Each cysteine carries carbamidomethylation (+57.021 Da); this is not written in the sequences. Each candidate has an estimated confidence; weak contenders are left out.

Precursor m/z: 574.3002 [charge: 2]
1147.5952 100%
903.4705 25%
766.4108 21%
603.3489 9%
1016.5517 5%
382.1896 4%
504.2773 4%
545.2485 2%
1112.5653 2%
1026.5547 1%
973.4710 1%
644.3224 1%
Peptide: MLHYVK(hib)DR [fairly confident, 90%]
Molecular formula: C51H82N14O14S | Error: +0.2 ppm | Matched intensity: 98% | Backbone bonds with an ion: 6 of 7 | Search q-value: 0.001 | Organism: Mus musculus | Observed mass: 1146.586 Da | Residues whose order the peaks leave open: K6-D7
Fragment assignments: {"b3": 382.1896, "y3": 504.2773, "b4": 545.2485, "y4": 603.3489, "b5": 644.3224, "y5": 766.4108, "y6": 903.4705, "b7": 973.4710, "y7": 1016.5517, "parent": 1147.5952}

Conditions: Sample origin: Mus musculus. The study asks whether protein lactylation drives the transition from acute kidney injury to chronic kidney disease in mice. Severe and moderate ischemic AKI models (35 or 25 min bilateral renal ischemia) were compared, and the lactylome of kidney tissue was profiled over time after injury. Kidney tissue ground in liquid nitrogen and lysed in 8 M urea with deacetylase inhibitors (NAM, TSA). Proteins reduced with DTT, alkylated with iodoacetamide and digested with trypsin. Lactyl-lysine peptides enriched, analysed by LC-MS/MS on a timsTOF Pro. Conditions of this sample: material: kidney. Digestion of the proteins employed trypsin. The mass spectrometer used for acquisition was timsTOF Pro. Note that fragments of known charge are reported as if singly charged.